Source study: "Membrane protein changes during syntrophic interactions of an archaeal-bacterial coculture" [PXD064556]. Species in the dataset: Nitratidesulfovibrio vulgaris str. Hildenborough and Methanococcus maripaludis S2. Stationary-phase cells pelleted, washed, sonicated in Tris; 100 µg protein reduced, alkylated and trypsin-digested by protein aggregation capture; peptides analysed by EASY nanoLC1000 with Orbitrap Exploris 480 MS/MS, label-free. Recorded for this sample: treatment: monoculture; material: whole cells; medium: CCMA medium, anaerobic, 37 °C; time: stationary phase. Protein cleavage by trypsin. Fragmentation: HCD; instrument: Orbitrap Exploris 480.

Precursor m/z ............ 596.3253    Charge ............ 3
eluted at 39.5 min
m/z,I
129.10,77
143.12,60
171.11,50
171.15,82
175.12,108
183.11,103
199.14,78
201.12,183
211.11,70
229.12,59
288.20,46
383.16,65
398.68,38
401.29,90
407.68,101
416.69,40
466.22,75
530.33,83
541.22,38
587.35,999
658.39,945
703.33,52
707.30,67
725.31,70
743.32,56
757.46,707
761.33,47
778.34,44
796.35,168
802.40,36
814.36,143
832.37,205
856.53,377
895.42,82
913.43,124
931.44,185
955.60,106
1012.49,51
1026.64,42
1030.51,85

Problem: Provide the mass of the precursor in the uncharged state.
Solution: Computed: 1785.954 Da. Method: (m/z − 1.00728) × 3.

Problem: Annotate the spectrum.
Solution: y1 +R (175.12), y2 +L (288.20), y3 +L (401.29), y4 +E (530.33), y5 +G (587.35), y6 +A (658.39), y7 +V (757.46), y8 +V (856.53), y9 +V (955.60), y10 +A (1026.64), b2 +EV (229.12), b8 (761.33), b9 +A (832.37), b10 +V (931.44), b11 +V (1030.51), b2-H2O (211.11), b4-H2O (383.16), b6-H2O (541.22), b8-H2O (743.32), b9-H2O (814.36), b10-H2O (913.43), b11-H2O (1012.49), a2 (201.12), int(AV-CO) (143.12), int(AV) (171.11), int(VV-CO) (171.15), int(VV) (199.14)

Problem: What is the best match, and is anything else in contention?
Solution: EVGDGTTTAVVVAGELLR (confidence 0.99)

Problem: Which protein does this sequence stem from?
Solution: Thermosome subunit (H0S71_04300, A0A7J9S155, Methanococcus maripaludis), residues 88 to 105; it is shared, with other genes numbering 3.

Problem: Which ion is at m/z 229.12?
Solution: The peak at m/z 229.12 is assigned to b2, which represents the first 2 residues (EV), charge 1+.

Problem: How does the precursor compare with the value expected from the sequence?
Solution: A theoretical m/z of 596.3230 puts the error at +3.8 ppm.